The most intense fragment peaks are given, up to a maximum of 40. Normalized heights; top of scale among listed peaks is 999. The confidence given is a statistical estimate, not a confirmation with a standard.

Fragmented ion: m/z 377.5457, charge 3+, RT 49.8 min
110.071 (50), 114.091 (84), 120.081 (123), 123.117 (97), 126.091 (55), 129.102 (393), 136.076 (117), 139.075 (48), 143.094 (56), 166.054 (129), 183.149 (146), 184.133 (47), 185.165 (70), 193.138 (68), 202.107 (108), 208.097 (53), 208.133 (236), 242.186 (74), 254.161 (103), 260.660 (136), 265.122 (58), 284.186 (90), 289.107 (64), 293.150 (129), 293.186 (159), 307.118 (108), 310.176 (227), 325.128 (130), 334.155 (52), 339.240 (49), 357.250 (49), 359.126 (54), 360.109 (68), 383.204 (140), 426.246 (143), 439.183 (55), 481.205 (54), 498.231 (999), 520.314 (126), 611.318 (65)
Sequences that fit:
1. RPEDLPIKY 0.99
Calculated mass: 1129.6132 Da
Explained intensity: 44%
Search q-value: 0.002
Measured neutral mass: 1129.615 Da
Residues whose order the peaks leave open: R1-P2, P6-I7, K8-Y9
Fragment matches: 136.076 imm(Y), 242.186 int. IK, 254.161 b(2), 260.660 y(4)^2, 293.150 y(2)-NH3, 310.176 y(2), 339.240 int. PIK, 383.204 b(3), 481.205 b(4)-NH3, 498.231 b(4), 520.314 y(4), 611.318 b(5)

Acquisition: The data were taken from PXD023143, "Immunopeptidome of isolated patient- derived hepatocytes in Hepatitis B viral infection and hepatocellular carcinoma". Species sampled: Homo sapiens. Conditions of this sample: extract: HLA-I bound peptides (immunoprecipitation). Protease digestion: not performed. Acquisition details: instrument Orbitrap Fusion Lumos, fragmentation HCD.